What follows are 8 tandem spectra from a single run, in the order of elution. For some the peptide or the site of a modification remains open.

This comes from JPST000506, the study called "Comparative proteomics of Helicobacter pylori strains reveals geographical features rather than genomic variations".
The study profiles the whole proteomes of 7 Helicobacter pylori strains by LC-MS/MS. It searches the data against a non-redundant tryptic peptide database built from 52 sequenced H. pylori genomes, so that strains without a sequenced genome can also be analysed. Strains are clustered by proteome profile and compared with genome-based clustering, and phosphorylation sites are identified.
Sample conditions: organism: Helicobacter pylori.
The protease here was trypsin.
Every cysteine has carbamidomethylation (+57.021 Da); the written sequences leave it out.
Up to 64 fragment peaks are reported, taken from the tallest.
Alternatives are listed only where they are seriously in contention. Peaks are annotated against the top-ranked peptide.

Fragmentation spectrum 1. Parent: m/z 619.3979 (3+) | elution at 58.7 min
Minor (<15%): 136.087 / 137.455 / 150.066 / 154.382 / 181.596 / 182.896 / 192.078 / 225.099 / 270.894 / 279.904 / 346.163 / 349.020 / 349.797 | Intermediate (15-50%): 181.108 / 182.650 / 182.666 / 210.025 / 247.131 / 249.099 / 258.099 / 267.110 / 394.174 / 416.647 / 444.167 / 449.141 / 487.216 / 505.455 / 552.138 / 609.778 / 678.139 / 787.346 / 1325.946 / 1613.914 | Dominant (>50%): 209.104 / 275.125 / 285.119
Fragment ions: none made
Shortlist: unidentified

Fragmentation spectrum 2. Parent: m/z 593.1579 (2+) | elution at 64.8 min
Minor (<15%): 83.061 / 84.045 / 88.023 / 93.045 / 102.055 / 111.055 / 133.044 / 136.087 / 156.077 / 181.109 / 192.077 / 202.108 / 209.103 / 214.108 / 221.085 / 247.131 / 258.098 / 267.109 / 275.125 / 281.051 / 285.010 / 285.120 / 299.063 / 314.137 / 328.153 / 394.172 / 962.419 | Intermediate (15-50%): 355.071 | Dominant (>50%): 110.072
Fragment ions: none made
Shortlist: no reliable match

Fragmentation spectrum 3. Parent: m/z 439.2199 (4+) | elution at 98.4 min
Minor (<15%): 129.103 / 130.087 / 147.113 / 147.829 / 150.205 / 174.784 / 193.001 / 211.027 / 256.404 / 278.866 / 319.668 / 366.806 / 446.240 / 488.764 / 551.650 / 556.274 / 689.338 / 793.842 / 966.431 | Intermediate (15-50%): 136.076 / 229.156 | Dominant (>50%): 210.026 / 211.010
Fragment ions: none made
Shortlist: not identified

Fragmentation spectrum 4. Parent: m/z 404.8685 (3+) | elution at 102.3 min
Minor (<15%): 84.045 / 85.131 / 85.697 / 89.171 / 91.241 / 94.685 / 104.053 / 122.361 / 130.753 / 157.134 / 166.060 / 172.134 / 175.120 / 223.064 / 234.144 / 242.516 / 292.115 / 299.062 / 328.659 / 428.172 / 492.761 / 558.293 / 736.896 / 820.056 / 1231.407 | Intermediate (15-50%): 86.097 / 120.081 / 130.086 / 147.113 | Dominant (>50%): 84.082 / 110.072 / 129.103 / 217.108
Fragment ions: none made
Shortlist: no peptide assigned

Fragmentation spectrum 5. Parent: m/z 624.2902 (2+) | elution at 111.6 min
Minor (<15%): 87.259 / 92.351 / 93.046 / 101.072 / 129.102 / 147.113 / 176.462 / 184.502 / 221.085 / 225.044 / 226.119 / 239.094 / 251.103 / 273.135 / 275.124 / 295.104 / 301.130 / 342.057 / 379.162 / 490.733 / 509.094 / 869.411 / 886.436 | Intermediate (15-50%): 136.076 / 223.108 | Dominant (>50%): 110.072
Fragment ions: 147.11 y1 +K; 869.41 y7; 251.10 b2 +SY; 379.16 b3 +Q; 129.10 y1-H2O; 490.73 y8-NH3^2; 223.11 a2; 101.07 Q immonium; 136.08 Y immonium
Shortlist:
1) SYQMDYANKK: probable
Calculated mass: 1246.5652 Da; Error: +0.5 ppm; Bonds covered: 3 of 9; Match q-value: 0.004

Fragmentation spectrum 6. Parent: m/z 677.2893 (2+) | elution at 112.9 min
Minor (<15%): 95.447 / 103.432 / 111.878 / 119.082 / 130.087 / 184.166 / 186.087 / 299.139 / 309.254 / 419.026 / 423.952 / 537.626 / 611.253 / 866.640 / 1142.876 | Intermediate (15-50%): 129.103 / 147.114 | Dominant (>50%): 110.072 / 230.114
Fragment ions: none made
Shortlist: no peptide assigned

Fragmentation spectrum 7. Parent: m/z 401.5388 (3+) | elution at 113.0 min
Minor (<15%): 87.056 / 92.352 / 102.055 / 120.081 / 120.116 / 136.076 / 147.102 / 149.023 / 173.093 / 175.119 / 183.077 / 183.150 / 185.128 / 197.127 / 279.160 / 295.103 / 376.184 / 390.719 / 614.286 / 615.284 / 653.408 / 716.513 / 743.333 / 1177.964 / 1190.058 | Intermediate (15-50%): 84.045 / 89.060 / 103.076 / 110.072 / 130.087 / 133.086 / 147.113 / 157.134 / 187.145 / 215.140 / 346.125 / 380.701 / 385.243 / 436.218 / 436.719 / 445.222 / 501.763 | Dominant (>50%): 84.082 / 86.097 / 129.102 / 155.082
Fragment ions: 147.11 y1 +K; 376.18 y3 +ND; 380.70 y6^2 +LRD; 445.22 y7^2 +E; 501.76 y8^2 +L; 129.10 y1-H2O; 130.09 y1-NH3; 436.22 y7-H2O^2; 183.08 b2-H2O; 102.06 a1; 173.09 a2; 84.05 E-H2O immonium; 84.08 K-NH3 immonium; 86.10 L/I immonium; 87.06 N immonium
Shortlist:
1) EALELRDNDK: probable
Calculated mass: 1201.5939 Da; Error: +0.6 ppm; Bonds covered: 5 of 9; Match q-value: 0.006

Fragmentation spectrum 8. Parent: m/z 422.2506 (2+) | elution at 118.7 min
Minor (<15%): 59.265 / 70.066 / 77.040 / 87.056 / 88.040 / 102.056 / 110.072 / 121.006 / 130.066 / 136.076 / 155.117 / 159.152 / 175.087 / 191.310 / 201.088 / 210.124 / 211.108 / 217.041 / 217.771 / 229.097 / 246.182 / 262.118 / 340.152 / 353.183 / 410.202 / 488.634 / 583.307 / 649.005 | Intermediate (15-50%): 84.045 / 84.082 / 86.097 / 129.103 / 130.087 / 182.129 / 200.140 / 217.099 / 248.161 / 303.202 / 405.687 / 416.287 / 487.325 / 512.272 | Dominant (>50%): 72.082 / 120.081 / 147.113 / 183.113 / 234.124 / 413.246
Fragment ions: none made
Shortlist: none found